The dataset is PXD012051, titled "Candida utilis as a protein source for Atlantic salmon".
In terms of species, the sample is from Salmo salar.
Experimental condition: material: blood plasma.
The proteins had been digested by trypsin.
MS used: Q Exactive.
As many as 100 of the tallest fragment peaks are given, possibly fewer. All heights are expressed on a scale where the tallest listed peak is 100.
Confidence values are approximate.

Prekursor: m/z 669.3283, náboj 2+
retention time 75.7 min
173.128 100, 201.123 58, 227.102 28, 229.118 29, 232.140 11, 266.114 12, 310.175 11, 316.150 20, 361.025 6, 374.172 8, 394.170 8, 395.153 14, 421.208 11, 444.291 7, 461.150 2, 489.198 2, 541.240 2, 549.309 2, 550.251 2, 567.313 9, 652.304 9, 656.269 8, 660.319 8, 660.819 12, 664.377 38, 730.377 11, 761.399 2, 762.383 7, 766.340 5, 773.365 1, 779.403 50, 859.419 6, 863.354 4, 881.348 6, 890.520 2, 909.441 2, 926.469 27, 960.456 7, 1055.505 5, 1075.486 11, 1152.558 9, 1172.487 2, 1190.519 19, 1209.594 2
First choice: QGPEFN[Deamidated]GYLVGR, confident, 99%
Mods: deamidation on N6; Chemical formula: C60H88N16O19; Calculated mass: 1336.6412 Da; Precursor error: +0.7 ppm; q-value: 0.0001; Measured neutral mass: 1336.642 Da; Residues the ladder does not order: G7-Y8, L9-V10, G11-R12
Explained peaks:
- y7, 779.403
- y6, 664.377
- y8, 926.469
- b4-17, 395.153
- p-17^2+, 660.819
- b3-17, 266.114
- y2, 232.140
- y10, 1152.558
- PEF internal, 374.172
- b6-18, 656.269
- b4-18, 394.170
- p-18^2+, 660.319
- y4, 444.291
- y7-17, 762.383
- y9, 1055.505
- b5-18, 541.240
- y11, 1209.594
- y8-17, 909.441
- PEFN[Deamidated] internal, 489.198